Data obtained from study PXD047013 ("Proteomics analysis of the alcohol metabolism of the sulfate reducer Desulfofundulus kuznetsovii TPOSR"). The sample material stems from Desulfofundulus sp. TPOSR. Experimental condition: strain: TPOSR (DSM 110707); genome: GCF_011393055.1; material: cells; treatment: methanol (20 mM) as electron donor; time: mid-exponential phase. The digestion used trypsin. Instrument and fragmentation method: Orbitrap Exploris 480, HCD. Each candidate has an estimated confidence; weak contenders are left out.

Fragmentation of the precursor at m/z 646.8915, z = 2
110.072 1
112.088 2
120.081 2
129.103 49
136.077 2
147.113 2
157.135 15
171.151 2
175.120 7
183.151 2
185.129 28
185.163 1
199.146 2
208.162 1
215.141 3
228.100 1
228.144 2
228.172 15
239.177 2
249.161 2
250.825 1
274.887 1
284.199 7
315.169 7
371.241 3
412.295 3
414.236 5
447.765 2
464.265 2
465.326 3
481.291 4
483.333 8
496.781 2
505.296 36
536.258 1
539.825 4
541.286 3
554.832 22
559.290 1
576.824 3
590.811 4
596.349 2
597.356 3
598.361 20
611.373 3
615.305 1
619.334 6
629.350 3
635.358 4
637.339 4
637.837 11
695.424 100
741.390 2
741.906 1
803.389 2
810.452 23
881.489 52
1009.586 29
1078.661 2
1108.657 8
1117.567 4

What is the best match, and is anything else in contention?
ALVKADPNLRPV
Match confidence: 0.99
Also possible: -

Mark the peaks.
{"112.088": "immonium R-NH3", "157.135": "a2", "185.129": "b2", "215.141": "y2", "228.172": "internal VK", "284.199": "b3", "315.169": "internal KAD", "371.241": "y3", "412.295": "b4", "414.236": "internal VKAD", "465.326": "b5-H2O", "481.291": "internal PNLR", "483.333": "b5", "496.781": "y9-NH3++", "505.296": "y9++", "539.825": "b10++", "554.832": "y10++", "598.361": "b6", "611.373": "y11++", "695.424": "y6", "810.452": "y7", "881.489": "y8", "1009.586": "y9", "1108.657": "y10"}

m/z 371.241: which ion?
The ion observed at m/z 371.241 is y3. It represents the last 3 residues (RPV), charge 1+.

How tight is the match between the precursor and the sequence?
m/z calculated: 646.8879. Resulting error: +5.6 ppm.

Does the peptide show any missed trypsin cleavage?
The enzyme failed to cut after K4, giving a count of 1.

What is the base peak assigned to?
At m/z 695.424: y6, corresponding to the last 6 residues (PNLRPV), charge 1+.